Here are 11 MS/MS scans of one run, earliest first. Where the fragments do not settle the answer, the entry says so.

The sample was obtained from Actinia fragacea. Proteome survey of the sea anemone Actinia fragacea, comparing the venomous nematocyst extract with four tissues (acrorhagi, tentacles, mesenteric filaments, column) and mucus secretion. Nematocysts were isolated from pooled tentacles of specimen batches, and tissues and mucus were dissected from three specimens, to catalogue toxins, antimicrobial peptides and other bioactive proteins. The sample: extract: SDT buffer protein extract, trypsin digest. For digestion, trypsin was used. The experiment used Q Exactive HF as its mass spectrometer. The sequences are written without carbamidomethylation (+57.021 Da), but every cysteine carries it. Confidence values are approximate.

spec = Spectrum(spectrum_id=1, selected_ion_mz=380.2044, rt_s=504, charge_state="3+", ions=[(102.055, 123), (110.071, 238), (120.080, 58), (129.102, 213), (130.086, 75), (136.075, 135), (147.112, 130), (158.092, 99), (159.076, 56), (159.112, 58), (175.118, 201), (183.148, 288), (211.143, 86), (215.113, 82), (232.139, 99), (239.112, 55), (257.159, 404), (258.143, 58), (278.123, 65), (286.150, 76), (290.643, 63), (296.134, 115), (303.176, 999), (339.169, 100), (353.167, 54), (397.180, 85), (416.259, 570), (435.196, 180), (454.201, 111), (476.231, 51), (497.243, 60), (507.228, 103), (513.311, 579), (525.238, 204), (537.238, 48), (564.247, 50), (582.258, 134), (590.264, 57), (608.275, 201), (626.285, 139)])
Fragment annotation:
| m/z | ion |
|---|---|
| 175.118 | y(1)+ |
| 232.139 | y(2)+ |
| 303.176 | y(3)+ |
| 416.259 | y(4)+ |
| 513.311 | y(5)+ |
| 257.159 | y(5)++ |
| 159.076 | b(2)+ |
| 296.134 | b(3)+ |
| 397.180 | b(4)+ |
| 454.201 | b(5)+ |
| 525.238 | b(6)+ |
| 626.285 | b(7)+ |
| 158.092 | y(1)-NH3+ |
| 215.113 | y(2)-NH3+ |
| 286.150 | y(3)-NH3+ |
| 278.123 | b(3)-H2O+ |
| 507.228 | b(6)-H2O+ |
| 608.275 | b(7)-H2O+ |
| 353.167 | b(8)-H2O++ |
| 497.243 | a(6)+ |
| 183.148 | int PI-CO |
| 211.143 | int PI |
| 239.112 | int HT |
| 110.071 | immonium H |
Best match: ASHTGATPIAGR (confident, 99%)
Elemental formula: C47H79N17O16; Monoisotopic mass: 1137.5891 Da; Precursor neutral mass: 1137.591 Da; Cleavage: one end was not made by the enzyme; Residues whose order the peaks leave open: A1-S2

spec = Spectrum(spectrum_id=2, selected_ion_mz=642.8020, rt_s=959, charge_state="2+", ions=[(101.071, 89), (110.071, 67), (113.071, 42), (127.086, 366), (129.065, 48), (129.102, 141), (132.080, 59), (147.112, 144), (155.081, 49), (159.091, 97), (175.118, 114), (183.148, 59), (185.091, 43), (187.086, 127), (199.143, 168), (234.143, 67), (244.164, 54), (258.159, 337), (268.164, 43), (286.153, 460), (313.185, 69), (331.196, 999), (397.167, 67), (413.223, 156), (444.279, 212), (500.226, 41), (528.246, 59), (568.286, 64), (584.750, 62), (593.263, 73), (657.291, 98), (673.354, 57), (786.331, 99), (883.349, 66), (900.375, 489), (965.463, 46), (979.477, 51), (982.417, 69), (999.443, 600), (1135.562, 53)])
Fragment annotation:
| m/z | ion |
|---|---|
| 175.118 | y(1)+ |
| 413.223 | y(3)+ |
| 528.246 | y(4)+ |
| 657.291 | y(5)+ |
| 786.331 | y(6)+ |
| 900.375 | y(7)+ |
| 999.443 | y(8)+ |
| 500.226 | y(8)++ |
| 593.263 | y(9)++ |
| 286.153 | b(2)+ |
| 883.349 | y(7)-NH3+ |
| 982.417 | y(8)-NH3+ |
| 584.750 | y(9)-NH3++ |
| 258.159 | a(2)+ |
| 110.071 | immonium H |
| 159.091 | immonium W |
Best match: VWVNEEDHTR (confident, 99%)
Elemental formula: C55H81N17O19; Monoisotopic mass: 1283.5895 Da; Precursor neutral mass: 1283.589 Da; Cleavage: one end was not made by the enzyme; Residues whose order the peaks leave open: H8-T9

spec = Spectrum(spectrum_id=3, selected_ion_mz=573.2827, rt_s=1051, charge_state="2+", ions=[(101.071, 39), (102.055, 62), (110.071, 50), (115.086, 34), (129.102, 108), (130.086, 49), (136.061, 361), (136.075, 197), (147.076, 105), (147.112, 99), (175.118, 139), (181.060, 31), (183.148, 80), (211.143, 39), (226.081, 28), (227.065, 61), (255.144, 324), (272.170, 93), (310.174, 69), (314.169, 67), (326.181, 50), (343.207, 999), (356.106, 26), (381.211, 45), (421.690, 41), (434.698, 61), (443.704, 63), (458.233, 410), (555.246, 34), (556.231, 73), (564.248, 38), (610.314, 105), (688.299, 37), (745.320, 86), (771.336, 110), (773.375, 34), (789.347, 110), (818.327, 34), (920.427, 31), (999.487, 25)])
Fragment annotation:
| m/z | ion |
|---|---|
| 147.076 | y(2)+ |
| 688.299 | b(7)+ |
| 789.347 | b(8)+ |
| 443.704 | b(9)++ |
| 999.487 | b(10)+ |
| 771.336 | b(8)-H2O+ |
| 434.698 | b(9)-H2O++ |
| 110.071 | immonium H |
| 136.075 | immonium Y |
Best match: YASHTGATPIAG (leaning, 75%); else anything else (doubtful, 25%)
Precursor neutral mass: 1144.551 Da

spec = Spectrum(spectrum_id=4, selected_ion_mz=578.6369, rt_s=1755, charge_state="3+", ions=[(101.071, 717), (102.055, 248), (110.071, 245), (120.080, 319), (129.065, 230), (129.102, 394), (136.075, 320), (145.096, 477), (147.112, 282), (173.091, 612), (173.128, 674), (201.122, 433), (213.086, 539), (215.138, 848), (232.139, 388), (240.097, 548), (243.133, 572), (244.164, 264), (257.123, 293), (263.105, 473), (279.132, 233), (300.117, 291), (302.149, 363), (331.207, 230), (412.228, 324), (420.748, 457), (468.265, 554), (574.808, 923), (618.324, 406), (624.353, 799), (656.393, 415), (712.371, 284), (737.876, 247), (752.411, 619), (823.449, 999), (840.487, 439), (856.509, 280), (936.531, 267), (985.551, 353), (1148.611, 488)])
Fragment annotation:
| m/z | ion |
|---|---|
| 232.139 | y(2)+ |
| 331.207 | y(3)+ |
| 468.265 | y(4)+ |
| 624.353 | y(6)+ |
| 752.411 | y(7)+ |
| 823.449 | y(8)+ |
| 412.228 | y(8)++ |
| 936.531 | y(9)+ |
| 1148.611 | y(11)+ |
| 574.808 | y(11)++ |
| 618.324 | y(12)++ |
| 243.133 | b(2)+ |
| 737.876 | y(14)-NH3++ |
| 215.138 | a(2)+ |
| 213.086 | int PD |
| 257.123 | int QQ |
| 300.117 | int SPD |
| 101.071 | immonium Q |
| 102.055 | immonium E |
| 110.071 | immonium H |
Best match: IEQQSPDIAQGVHVGR (confident, 99%)
Elemental formula: C73H120N24O25; Monoisotopic mass: 1732.8856 Da; Precursor neutral mass: 1732.889 Da; Cleavage: one end was not made by the enzyme; Residues whose order the peaks leave open: I1-E2, P6-D7, G11-V12, G15-R16

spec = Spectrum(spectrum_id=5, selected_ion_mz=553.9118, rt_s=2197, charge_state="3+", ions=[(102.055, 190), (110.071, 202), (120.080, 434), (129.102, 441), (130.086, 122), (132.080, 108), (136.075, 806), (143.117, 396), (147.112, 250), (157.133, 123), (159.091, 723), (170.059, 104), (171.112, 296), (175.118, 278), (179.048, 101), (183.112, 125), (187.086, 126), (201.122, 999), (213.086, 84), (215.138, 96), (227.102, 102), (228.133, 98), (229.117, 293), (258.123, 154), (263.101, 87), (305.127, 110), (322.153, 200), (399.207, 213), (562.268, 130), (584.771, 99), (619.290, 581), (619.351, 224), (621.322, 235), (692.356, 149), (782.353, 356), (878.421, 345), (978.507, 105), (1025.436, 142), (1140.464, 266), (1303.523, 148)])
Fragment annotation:
| m/z | ion |
|---|---|
| 175.118 | y(1)+ |
| 399.207 | y(3)+ |
| 562.268 | y(4)+ |
| 619.290 | y(5)+ |
| 782.353 | y(6)+ |
| 1025.436 | y(8)+ |
| 1140.464 | y(9)+ |
| 1303.523 | y(10)+ |
| 171.112 | b(2)+ |
| 143.117 | a(2)+ |
| 258.123 | int AW |
| 102.055 | immonium E |
| 110.071 | immonium H |
| 136.075 | immonium Y |
| 159.091 | immonium W |
Best match: VAWYDNEYGYSHR (confident, 99%)
Elemental formula: C76H98N20O23; Monoisotopic mass: 1658.7114 Da; Precursor neutral mass: 1658.714 Da; Cleavage: one end was not made by the enzyme; Residues whose order the peaks leave open: V1-A2, N6-E7, S11-H12

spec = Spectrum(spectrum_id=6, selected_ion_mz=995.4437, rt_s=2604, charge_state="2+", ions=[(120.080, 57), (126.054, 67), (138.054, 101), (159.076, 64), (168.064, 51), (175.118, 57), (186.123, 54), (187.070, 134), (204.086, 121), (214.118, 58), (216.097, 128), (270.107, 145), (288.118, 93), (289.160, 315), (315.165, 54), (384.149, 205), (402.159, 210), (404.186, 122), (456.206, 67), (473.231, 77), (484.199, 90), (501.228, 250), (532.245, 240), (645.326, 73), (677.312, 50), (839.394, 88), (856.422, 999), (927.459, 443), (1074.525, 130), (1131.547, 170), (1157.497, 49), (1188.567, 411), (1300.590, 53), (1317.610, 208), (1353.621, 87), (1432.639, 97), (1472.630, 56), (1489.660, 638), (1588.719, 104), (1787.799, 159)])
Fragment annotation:
| m/z | ion |
|---|---|
| 175.118 | y(1)+ |
| 289.160 | y(2)+ |
| 404.186 | y(3)+ |
| 532.245 | y(4)+ |
| 645.326 | y(5)+ |
| 856.422 | y(7)+ |
| 927.459 | y(8)+ |
| 1074.525 | y(9)+ |
| 1131.547 | y(10)+ |
| 1188.567 | y(11)+ |
| 1317.610 | y(12)+ |
| 1432.639 | y(13)+ |
| 1489.660 | y(14)+ |
| 1588.719 | y(15)+ |
| 187.070 | b(2)+ |
| 288.118 | b(3)+ |
| 402.159 | b(4)+ |
| 501.228 | b(5)+ |
| 839.394 | y(7)-NH3+ |
| 1300.590 | y(12)-NH3+ |
| 1472.630 | y(14)-NH3+ |
| 270.107 | b(3)-H2O+ |
| 384.149 | b(4)-H2O+ |
| 484.199 | b(5)-NH3+ |
| 159.076 | a(2)+ |
| 473.231 | a(5)+ |
| 186.123 | int NV-CO |
| 214.118 | int NV |
| 216.097 | int TN |
| 315.165 | int TNV |
| 120.080 | immonium F |
Best match: DATNVGDEGGFAPNIQDNR (confident, 99%)
Elemental formula: C81H124N26O33; Monoisotopic mass: 1988.8824 Da; Precursor neutral mass: 1988.873 Da; Cleavage: one end was not made by the enzyme; Residues whose order the peaks leave open: D1-A2, P13-N14

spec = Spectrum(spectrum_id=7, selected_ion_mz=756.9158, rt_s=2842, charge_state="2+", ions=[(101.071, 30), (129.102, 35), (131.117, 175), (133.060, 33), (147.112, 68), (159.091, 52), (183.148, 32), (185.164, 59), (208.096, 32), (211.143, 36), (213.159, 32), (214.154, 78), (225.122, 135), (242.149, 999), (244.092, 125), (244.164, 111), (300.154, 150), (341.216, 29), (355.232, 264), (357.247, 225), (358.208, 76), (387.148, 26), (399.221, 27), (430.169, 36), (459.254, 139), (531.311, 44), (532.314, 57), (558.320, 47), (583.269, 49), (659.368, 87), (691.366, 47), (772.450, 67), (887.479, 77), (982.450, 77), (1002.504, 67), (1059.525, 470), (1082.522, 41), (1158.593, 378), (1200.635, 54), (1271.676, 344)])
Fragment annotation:
| m/z | ion |
|---|---|
| 147.112 | y(1)+ |
| 244.164 | y(2)+ |
| 358.208 | y(3)+ |
| 459.254 | y(4)+ |
| 558.320 | y(5)+ |
| 659.368 | y(6)+ |
| 772.450 | y(7)+ |
| 887.479 | y(8)+ |
| 1002.504 | y(9)+ |
| 1059.525 | y(10)+ |
| 1158.593 | y(11)+ |
| 1271.676 | y(12)+ |
| 242.149 | b(2)+ |
| 355.232 | b(3)+ |
| 129.102 | y(1)-H2O+ |
| 691.366 | y(13)-H2O++ |
| 225.122 | b(2)-NH3+ |
| 214.154 | a(2)+ |
| 185.164 | int IV-CO |
| 213.159 | int IV |
| 341.216 | int QIV |
| 387.148 | int VGDD |
| 101.071 | immonium Q |
Best match: IQIVGDDLTVTNPK (confident, 99%)
Elemental formula: C66H113N17O23; Monoisotopic mass: 1511.8195 Da; Precursor neutral mass: 1511.817 Da; Cleavage: one end was not made by the enzyme; Residues whose order the peaks leave open: I1-Q2

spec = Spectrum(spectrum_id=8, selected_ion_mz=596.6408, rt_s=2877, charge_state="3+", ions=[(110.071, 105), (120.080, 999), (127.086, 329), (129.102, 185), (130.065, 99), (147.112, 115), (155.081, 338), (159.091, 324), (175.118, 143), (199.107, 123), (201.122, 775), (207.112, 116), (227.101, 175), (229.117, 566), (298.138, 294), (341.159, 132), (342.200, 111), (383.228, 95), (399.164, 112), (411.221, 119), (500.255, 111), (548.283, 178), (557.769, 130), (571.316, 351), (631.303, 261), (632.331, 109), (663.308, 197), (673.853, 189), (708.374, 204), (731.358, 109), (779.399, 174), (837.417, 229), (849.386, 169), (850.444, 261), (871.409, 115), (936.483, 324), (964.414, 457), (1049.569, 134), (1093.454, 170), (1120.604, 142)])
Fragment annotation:
| m/z | ion |
|---|---|
| 175.118 | y(1)+ |
| 571.316 | y(5)+ |
| 708.374 | y(6)+ |
| 837.417 | y(7)+ |
| 936.483 | y(8)+ |
| 1049.569 | y(9)+ |
| 1120.604 | y(10)+ |
| 673.853 | y(12)++ |
| 155.081 | b(2)+ |
| 341.159 | b(3)+ |
| 127.086 | a(2)+ |
| 298.138 | int PEA |
| 342.200 | int IVE |
| 411.221 | int PEAI |
| 110.071 | immonium H |
| 159.091 | immonium W |
Best match: GPWTPEAIVEHPEAVR (confident, 99%)
Elemental formula: C81H122N22O24; Monoisotopic mass: 1786.9002 Da; Precursor neutral mass: 1786.901 Da; Cleavage: one end was not made by the enzyme; Residues whose order the peaks leave open: G1-P2, P5-E6, P12-V15

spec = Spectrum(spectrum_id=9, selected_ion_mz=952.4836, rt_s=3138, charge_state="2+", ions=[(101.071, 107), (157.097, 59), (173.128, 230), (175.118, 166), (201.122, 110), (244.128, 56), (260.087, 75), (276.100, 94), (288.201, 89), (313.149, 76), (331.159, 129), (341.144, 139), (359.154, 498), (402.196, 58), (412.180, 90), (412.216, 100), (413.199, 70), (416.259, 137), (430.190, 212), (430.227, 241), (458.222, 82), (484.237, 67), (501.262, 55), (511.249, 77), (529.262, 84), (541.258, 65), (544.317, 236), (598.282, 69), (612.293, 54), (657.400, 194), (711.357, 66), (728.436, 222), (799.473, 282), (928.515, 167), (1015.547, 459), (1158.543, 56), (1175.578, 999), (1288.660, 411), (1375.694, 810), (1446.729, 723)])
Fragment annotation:
| m/z | ion |
|---|---|
| 175.118 | y(1)+ |
| 288.201 | y(2)+ |
| 416.259 | y(3)+ |
| 544.317 | y(4)+ |
| 657.400 | y(5)+ |
| 728.436 | y(6)+ |
| 799.473 | y(7)+ |
| 928.515 | y(8)+ |
| 1015.547 | y(9)+ |
| 1175.578 | y(10)+ |
| 1288.660 | y(11)+ |
| 1375.694 | y(12)+ |
| 1446.729 | y(13)+ |
| 157.097 | b(2)+ |
| 244.128 | b(3)+ |
| 359.154 | b(4)+ |
| 458.222 | b(5)+ |
| 529.262 | b(6)+ |
| 1158.543 | y(10)-NH3+ |
| 341.144 | b(4)-H2O+ |
| 511.249 | b(6)-H2O+ |
| 598.282 | b(7)-H2O+ |
| 711.357 | b(8)-H2O+ |
| 331.159 | a(4)+ |
| 430.227 | a(5)+ |
| 501.262 | a(6)+ |
| 173.128 | int SL-CO |
| 201.122 | int SL |
| 260.087 | int GSD |
| 101.071 | immonium Q |
Best match: VGSDVASLCSEAALQQIR (confident, 99%)
Elemental formula: C78H134N24O29S; Monoisotopic mass: 1902.9469 Da; Precursor neutral mass: 1902.953 Da; Cleavage: one end was not made by the enzyme; Residues whose order the peaks leave open: V1-G2

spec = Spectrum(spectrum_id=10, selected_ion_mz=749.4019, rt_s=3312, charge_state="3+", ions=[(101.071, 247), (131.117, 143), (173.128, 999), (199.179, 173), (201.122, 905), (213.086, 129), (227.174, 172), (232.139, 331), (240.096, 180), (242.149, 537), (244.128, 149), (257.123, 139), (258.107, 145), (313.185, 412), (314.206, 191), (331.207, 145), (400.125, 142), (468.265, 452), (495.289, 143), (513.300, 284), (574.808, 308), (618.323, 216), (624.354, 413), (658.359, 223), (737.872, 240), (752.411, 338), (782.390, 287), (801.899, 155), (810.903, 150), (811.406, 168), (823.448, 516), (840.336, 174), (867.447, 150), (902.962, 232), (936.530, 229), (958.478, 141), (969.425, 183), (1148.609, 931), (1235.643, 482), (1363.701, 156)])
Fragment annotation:
| m/z | ion |
|---|---|
| 232.139 | y(2)+ |
| 331.207 | y(3)+ |
| 468.265 | y(4)+ |
| 624.354 | y(6)+ |
| 752.411 | y(7)+ |
| 823.448 | y(8)+ |
| 936.530 | y(9)+ |
| 1148.609 | y(11)+ |
| 574.808 | y(11)++ |
| 1235.643 | y(12)+ |
| 618.323 | y(12)++ |
| 1363.701 | y(13)+ |
| 810.903 | y(15)++ |
| 867.447 | y(16)++ |
| 902.962 | y(17)++ |
| 201.122 | b(2)+ |
| 314.206 | b(3)+ |
| 513.300 | b(5)+ |
| 737.872 | y(14)-NH3++ |
| 801.899 | y(15)-H2O++ |
| 958.478 | y(18)-NH3++ |
| 495.289 | b(5)-H2O+ |
| 173.128 | a(2)+ |
| 213.086 | int PD |
| 240.096 | int EQ-H2O |
| 242.149 | int LQ |
| 257.123 | int QQ |
| 258.107 | int EQ |
| 313.185 | int LQA |
| 101.071 | immonium Q |
| 811.406 | y(15)++ M+1 |
Best match: TVLQAIEQQSPDIAQGVHVGR (confident, 99%)
Elemental formula: C96H160N30O32; Monoisotopic mass: 2245.1815 Da; Precursor neutral mass: 2245.184 Da; Cleavage: one end was not made by the enzyme; Residues whose order the peaks leave open: T1-V2, E7-Q8, P11-D12, G16-V17, G20-R21

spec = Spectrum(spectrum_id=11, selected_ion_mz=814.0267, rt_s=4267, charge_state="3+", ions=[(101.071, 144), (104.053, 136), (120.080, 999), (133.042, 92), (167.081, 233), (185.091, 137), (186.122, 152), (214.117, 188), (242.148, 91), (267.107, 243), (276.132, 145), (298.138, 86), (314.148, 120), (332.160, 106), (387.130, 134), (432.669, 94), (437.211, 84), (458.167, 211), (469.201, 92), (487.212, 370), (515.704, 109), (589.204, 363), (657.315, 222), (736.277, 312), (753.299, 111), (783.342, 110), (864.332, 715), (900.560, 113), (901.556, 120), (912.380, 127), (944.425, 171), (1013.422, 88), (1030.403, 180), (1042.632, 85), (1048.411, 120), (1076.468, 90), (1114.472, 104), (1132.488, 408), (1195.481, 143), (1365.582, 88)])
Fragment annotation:
| m/z | ion |
|---|---|
| 487.212 | y(4)+ |
| 657.315 | y(6)+ |
| 944.425 | y(9)+ |
| 1132.488 | y(11)+ |
| 387.130 | b(3)+ |
| 458.167 | b(4)+ |
| 589.204 | b(5)+ |
| 736.277 | b(6)+ |
| 864.332 | b(7)+ |
| 1048.411 | b(9)+ |
| 1195.481 | b(10)+ |
| 1365.582 | b(12)+ |
| 469.201 | y(4)-H2O+ |
| 1114.472 | y(11)-H2O+ |
| 1030.403 | b(9)-H2O+ |
| 133.042 | a(1)+ |
| 167.081 | int PS-H2O |
| 185.091 | int PS |
| 242.148 | int AGI |
| 267.107 | int HE |
| 276.132 | int FQ |
| 298.138 | int PEA |
| 314.148 | int PSF-H2O |
| 332.160 | int PSF |
| 437.211 | int GIHE |
| 101.071 | immonium Q |
| 104.053 | immonium M |
| 120.080 | immonium F |
Best match: CPEAMFQPSFLGMESAGIHETT (confident, 98%)
Elemental formula: C105H158N26O35S3; Monoisotopic mass: 2439.0545 Da; Precursor neutral mass: 2439.058 Da; Cleavage: one end was not made by the enzyme; Residues whose order the peaks leave open: C1-E3, P8-S9, E14-A16, G17-I18, H19-T22